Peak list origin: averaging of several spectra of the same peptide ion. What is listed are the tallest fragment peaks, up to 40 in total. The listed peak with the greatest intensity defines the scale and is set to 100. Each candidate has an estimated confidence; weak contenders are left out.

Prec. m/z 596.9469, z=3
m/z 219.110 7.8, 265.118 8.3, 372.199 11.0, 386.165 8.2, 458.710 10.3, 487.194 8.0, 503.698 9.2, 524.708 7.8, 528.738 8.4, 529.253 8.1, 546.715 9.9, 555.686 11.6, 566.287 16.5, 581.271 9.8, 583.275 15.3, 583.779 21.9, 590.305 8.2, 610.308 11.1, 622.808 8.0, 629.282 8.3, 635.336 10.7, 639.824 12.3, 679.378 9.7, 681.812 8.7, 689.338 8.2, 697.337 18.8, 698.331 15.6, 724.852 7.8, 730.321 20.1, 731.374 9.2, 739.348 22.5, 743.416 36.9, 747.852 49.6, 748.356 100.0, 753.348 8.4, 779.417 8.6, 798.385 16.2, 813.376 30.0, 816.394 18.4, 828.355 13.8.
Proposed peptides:
- YMTN(+0.98)LFHDSLGFGSAK 0.90
Mods: deamidation on N4
Molecular formula: C81H117N19O25S
Matched intensity: 35%
Backbone bonds with an ion: 7 of 15
Residues whose order the peaks leave open: F6-S9, G11-K16
Matched peaks:
int FHDS: 487.19
b8-NH3++: 503.70
b9-H2O++: 546.72
y6: 566.29
y11++: 583.28
y11++ isotope: 583.78
y12++: 639.82
y7: 679.38
y13++: 697.34
y14-NH3++: 739.35
y14++: 747.85
y15++: 813.38

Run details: The origin of the sample is Zea mays. The experiment used CID for fragmentation.